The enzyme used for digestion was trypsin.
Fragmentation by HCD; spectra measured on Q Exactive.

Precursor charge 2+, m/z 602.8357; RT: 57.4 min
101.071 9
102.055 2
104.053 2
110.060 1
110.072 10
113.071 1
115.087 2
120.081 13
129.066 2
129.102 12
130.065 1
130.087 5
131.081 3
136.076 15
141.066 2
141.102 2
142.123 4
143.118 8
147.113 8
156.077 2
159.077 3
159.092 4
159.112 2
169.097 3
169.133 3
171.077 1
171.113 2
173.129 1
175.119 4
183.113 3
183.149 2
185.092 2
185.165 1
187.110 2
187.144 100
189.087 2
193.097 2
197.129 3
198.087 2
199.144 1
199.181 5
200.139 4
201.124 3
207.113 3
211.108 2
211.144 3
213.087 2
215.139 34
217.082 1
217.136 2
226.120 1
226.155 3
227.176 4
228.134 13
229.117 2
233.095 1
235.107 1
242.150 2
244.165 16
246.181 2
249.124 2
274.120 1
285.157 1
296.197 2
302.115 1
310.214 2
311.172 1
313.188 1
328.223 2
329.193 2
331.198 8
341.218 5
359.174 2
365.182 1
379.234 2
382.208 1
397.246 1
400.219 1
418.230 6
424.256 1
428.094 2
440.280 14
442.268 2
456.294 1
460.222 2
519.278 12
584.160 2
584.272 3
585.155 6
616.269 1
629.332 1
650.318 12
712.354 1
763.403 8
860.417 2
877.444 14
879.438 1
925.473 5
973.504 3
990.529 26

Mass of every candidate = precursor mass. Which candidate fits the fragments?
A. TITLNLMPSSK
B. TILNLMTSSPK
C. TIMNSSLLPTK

Result: B, TILNLMTSSPK. b and y ions matched in the spectrum: 4 for A, 13 for B and 4 for C.

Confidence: 0.99
Identified fragments: 147.113 [y1], 244.165 [y2], 331.198 [y3], 418.230 [y4], 519.278 [y5], 650.318 [y6], 763.403 [y7], 382.208 [y7++], 877.444 [y8], 990.529 [y9], 215.139 [b2], 328.223 [b3], 442.268 [b4], 129.102 [y1-H2O], 130.087 [y1-NH3], 226.155 [y2-H2O], 313.188 [y3-H2O], 400.219 [y4-H2O], 860.417 [y8-NH3], 973.504 [y9-NH3], 197.129 [b2-H2O], 310.214 [b3-H2O], 424.256 [b4-H2O], 187.144 [a2], 171.077 [int. TS-H2O], 185.092 [int. SP], 189.087 [int. TS], 199.181 [int. IL-CO], 200.139 [int. LN-CO], 227.176 [int. IL], 228.134 [int. LN], 233.095 [int. MT], 341.218 [int. ILN], 359.174 [int. NLM], 460.222 [int. NLMT], 104.053 [immonium M]